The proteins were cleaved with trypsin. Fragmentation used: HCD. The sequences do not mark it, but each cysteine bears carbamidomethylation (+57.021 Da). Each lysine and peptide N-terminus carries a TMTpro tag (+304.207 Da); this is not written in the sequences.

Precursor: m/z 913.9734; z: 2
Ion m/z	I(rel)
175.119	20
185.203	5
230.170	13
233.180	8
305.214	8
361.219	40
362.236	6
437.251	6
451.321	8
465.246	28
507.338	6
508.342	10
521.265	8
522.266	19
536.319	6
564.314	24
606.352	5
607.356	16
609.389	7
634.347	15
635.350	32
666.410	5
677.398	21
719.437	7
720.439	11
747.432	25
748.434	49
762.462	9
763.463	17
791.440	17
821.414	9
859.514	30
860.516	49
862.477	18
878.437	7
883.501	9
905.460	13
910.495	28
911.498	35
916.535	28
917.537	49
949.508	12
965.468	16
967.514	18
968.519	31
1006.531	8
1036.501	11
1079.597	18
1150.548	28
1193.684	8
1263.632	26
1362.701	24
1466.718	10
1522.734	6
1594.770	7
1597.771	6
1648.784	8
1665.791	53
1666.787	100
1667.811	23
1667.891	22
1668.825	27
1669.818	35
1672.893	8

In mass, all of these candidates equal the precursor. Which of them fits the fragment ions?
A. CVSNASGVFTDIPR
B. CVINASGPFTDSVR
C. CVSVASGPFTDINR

B: CVINASGPFTDSVR.

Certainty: 0.99
Peak assignments:
m/z 175.119: y1
m/z 361.219: y3
m/z 821.414: y7
m/z 878.437: y8
m/z 965.468: y9
m/z 1036.501: y10
m/z 1150.548: y11
m/z 1263.632: y12
m/z 1362.701: y13
m/z 465.246: b1
m/z 564.314: b2
m/z 677.398: b3
m/z 791.440: b4
m/z 862.477: b5
m/z 949.508: b6
m/z 1006.531: b7
m/z 1466.718: b11
m/z 437.251: a1
m/z 536.319: a2
m/z 905.460: p-NH3²⁺
m/z 305.214: cleaved tag